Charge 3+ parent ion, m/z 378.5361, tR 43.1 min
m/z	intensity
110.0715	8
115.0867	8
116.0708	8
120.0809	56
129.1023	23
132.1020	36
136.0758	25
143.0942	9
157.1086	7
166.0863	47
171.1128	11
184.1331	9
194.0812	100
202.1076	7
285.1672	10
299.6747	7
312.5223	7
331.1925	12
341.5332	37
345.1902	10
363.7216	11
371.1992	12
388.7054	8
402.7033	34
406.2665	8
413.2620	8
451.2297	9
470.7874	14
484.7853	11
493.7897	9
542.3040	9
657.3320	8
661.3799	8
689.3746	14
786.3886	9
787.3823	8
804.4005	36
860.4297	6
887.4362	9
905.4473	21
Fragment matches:
132.1020: y1
285.1672: b2
413.2620: b3
542.3040: b4
689.3746: b5
345.1902: b5^2+
804.4005: b6
402.7033: b6^2+
451.2297: b7^2+
786.3886: b6-H2O
661.3799: a5
120.0809: imm(F)
Peptide matches: {"RQKEFDPTI": "very strong"}
Modified residues: none
Formula: C50H80N14O16
Backbone bonds with an ion: 7 of 8
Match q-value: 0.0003
Organism: Homo sapiens
Residues whose order the peaks leave open: R1-Q2

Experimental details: The sample under study is from Homo sapiens. The sample: extract: HLA-I bound peptides (immunoprecipitation). Digestion: none; peptides measured without protease treatment. Fragmentation by HCD; spectra measured on Orbitrap Fusion Lumos.